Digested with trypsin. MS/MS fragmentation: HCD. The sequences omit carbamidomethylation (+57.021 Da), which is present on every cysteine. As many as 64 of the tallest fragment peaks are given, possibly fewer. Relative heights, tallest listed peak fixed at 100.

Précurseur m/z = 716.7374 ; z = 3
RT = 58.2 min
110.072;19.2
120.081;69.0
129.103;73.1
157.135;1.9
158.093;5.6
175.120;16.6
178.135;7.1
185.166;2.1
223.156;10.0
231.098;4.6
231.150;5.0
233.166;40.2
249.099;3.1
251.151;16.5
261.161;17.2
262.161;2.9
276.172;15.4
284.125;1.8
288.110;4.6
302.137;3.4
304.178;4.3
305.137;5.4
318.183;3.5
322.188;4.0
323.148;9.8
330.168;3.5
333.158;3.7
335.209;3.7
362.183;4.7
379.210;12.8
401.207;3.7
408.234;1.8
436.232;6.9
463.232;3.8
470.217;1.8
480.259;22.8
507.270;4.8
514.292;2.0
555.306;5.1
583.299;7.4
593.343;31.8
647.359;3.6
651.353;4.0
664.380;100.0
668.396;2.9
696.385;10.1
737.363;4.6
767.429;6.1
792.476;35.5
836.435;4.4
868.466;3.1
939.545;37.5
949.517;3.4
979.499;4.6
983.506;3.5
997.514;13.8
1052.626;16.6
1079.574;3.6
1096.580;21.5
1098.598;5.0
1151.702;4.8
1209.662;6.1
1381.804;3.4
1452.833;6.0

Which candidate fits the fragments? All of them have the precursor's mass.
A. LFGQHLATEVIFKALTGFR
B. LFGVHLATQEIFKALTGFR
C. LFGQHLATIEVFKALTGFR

Answer A: LFGQHLATEVIFKALTGFR.

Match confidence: confident
Fragment ions: y1 = 175.12; y2 = 322.19; y3 = 379.21; y4 = 480.26; y5 = 593.34; y6 = 664.38; y7 = 792.48; y8 = 939.55; y9 = 1052.63; y10 = 1151.70; y12 = 1381.80; y13 = 1452.83; b2 = 261.16; b3 = 318.18; b5 = 583.30; b6 = 696.39; b7 = 767.43; b8 = 868.47; b9 = 997.51; b10 = 1096.58; b11 = 1209.66; y1-NH3 = 158.09; y2-H2O = 304.18; y3-NH3 = 362.18; y4-NH3 = 463.23; y6-NH3 = 647.36; b9-H2O = 979.50; a2 = 233.17; a5 = 555.31; int HL-CO = 223.16; int TE = 231.10; int HL = 251.15; int FK = 276.17; int ATE-H2O = 284.13; int ATE = 302.14; int GQH = 323.15; int TEV = 330.17; int FGQ = 333.16; int ATEV = 401.21; int GQHL = 436.23; int FGQH = 470.22; Imm-H = 110.07; Imm-F = 120.08